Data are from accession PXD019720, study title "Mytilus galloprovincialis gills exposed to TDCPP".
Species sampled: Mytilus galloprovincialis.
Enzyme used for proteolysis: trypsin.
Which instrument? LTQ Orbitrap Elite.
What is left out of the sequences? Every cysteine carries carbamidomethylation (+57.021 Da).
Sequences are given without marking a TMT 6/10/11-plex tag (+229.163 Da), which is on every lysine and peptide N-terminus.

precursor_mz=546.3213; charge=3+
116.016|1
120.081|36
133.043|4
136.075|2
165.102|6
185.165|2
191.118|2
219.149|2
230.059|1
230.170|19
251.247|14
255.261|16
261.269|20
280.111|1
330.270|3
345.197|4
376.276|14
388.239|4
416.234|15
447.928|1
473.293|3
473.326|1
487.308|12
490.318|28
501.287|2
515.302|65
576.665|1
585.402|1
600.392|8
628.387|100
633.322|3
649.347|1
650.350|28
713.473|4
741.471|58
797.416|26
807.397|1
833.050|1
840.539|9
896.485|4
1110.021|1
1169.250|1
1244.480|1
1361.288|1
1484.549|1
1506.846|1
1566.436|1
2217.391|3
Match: DAVLLVFCNK
Match confidence: almost certain
Modified residues: only the fixed ones
Calculated monoisotopic mass: 1635.9424 Da
Share of listed intensity explained: 83%
Bonds covered: 9 of 9
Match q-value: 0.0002
Species: Mytilus galloprovincialis
Measured neutral mass: 1635.942 Da
Order not shown by the fragments: none
Assigned peaks: 376.276 y1; 490.318 y2; 650.350 y3; 797.416 y4; 896.485 y5; 345.197 b1; 416.234 b2; 515.302 b3; 628.387 b4; 741.471 b5; 840.539 b6; 473.293 y2-17; 633.322 y3-17; 388.239 a2; 487.308 a3; 600.392 a4; 713.473 a5; 120.081 immonium F; 133.043 immonium C(cam); 230.170 whole tag